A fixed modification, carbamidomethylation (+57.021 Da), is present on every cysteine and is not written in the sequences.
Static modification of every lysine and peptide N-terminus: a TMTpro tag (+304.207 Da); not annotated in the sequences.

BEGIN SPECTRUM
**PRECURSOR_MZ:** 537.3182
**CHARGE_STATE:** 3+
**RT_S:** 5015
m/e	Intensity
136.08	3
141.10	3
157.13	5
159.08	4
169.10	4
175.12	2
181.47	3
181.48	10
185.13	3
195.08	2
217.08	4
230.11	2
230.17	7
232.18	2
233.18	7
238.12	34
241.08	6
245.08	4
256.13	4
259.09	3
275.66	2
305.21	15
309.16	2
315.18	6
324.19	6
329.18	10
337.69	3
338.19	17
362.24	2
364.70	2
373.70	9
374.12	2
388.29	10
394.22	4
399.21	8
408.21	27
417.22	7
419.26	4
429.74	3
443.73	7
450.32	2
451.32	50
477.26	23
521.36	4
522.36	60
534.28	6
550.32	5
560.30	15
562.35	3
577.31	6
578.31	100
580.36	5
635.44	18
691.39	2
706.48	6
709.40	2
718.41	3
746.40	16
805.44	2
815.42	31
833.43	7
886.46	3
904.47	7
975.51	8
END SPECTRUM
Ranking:
- GDTPASAALAK (prob. 99%)
Modifications: only the fixed ones; Formula: C58[13C]14H122N14[15N]4O22; Calculated mass: 1608.9332 Da; Error: -0.3 ppm; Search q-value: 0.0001; From protein: MICOS complex subunit MIC60 (Immt, E9Q800); Location: 133-143; Organism: Mus musculus; Observed mass: 1608.933 Da; Residues whose order the peaks leave open: P4-A5
Marked peaks: y1 (451.32), y2 (522.36), y3 (635.44), y4 (706.48), b1 (362.24), b2 (477.26), b3 (578.31), b5 (746.40), b6 (833.43), b7 (904.47), b8 (975.51), b3-H2O (560.30), b6-H2O (815.42), b7-H2O (886.46), a3 (550.32), a5 (718.41), a6 (805.44), int PA-CO (141.10), int AL-CO (157.13), int AS (159.08), int PA (169.10), int AL (185.13), int DT (217.08), int ASA (230.11), int PAS-H2O (238.12), int PAS (256.13), intact tag (305.21)

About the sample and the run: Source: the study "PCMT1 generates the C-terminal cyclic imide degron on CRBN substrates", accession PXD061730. Species in the dataset: Homo sapiens and Mus musculus. Recorded for this sample: run type: fraction series; material: hippocampus; tmt channels: wild type and Crbn knockout mice (4 each); fraction: 7. Digested with trypsin. MS instrument: Orbitrap Eclipse | fragmentation: HCD.